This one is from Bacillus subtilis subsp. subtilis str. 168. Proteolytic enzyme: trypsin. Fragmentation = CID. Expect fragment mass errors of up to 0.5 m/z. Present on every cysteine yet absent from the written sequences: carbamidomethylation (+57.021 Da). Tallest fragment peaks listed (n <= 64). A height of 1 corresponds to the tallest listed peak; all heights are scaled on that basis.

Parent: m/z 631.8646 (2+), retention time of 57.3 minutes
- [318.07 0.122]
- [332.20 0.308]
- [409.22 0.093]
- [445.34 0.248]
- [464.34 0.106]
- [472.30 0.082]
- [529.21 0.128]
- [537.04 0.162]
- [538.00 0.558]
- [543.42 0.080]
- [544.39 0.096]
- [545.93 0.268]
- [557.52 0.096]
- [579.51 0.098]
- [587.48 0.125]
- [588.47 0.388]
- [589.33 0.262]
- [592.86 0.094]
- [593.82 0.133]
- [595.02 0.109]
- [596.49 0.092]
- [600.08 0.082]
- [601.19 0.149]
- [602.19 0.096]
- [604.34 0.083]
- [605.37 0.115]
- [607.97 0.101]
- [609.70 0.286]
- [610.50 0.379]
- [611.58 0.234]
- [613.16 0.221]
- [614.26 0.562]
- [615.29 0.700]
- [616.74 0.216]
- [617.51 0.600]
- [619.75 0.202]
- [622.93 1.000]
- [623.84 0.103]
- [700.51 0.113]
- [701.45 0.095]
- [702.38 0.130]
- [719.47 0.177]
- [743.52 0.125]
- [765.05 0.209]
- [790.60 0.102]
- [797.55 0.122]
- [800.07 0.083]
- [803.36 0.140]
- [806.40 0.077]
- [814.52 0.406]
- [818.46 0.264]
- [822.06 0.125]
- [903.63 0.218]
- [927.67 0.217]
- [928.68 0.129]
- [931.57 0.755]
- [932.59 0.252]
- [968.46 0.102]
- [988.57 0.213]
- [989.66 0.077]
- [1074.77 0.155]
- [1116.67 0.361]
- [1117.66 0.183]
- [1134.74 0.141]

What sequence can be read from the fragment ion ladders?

The precursor, m/z 631.8646 with charge state 2+, has neutral mass 1261.715 Da.

y ions: C-terminus first, starting mass water plus a proton (19.018):
y? 332.20: +313.18 = a stretch that the mass alone does not identify
y? 445.34: +113.14 = L/I
y? 544.39: +99.05 = V
y? 700.51: +156.12 = R
y? 814.52: +114.01 = N
y? 927.67: +113.15 = L/I
y? 1074.77: +147.10 = F
Whole peptide (MH+) minus the last y ion: 187.95 = possibly G + M, or S + T

b series (read from the N-terminus; start 1.007, a proton):
b? 719.47: +718.46 = a stretch that the mass alone does not identify
b? 818.46: +98.99 = V
b? 931.57: +113.11 = L/I
b? 988.57: +57.00 = G
b? 1116.67: +128.10 = K/Q
Remainder from the last b ion to MH+ minus water: 128.04 = K/Q

The steps fix {187.95}FLNRVLG(K/Q)(K/Q), where a mass stands for residues that they leave open. L is written for L/I.

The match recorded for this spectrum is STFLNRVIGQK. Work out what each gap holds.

- ST: calculated 188.080, observed 187.95
Calculated mass 1261.714 Da; observed 1261.715 Da.

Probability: 0.99
Labelled peaks:
622.93,parent-H2O++
931.57,b8
538.00,y9++
814.52,y7
588.47,y10++
1116.67,b10
332.20,y3
818.46,b7
932.59,b8 isotope
445.34,y4
927.67,y8
988.57,b9
1117.66,b10 isotope
719.47,b6
1074.77,y9
702.38,b6-NH3
928.68,y8 isotope
700.51,y6
464.34,y8++
544.39,y5
989.66,b9 isotope